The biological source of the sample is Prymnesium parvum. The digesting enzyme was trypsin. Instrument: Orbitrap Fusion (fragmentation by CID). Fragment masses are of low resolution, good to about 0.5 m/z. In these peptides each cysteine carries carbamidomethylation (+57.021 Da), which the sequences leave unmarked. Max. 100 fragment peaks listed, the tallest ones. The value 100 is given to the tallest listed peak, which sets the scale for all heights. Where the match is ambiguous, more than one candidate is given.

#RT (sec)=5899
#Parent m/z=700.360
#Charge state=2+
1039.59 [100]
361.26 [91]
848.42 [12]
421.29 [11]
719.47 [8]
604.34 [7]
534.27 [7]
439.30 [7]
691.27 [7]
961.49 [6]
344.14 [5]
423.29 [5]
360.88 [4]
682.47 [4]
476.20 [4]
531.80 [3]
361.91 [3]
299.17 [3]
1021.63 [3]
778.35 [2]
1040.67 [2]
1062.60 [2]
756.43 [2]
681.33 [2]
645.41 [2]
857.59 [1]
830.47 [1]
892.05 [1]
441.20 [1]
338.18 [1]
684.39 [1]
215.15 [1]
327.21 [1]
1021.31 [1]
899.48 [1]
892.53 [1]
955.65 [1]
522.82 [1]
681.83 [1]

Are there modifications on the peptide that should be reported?
Yes. Mods: cyclisation to pyroglutamate on the N-terminus.

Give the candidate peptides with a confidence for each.
(-17.03)-QLLTLEDKDWR (very strong)

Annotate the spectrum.
* 1039.59 = b_9
* 361.26 = y_2
* 848.42 = y_6
* 421.29 = b_4-H2O
* 719.47 = y_5
* 604.34 = y_4
* 534.27 = b_5-H2O
* 439.30 = b_4
* 691.27 = precursor-H2O++
* 961.49 = y_7
* 344.14 = y_2-NH3
* 476.20 = y_3
* 531.80 = y_8++
* 1021.63 = b_9-H2O
* 1040.67 = b_9 isotope

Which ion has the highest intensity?
m/z 1039.59 is labelled b_9, which refers to the first 9 residues (QLLTLEDKD), charge 1+.

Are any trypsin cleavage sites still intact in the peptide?
No cut occurred after K8, so the count is 1.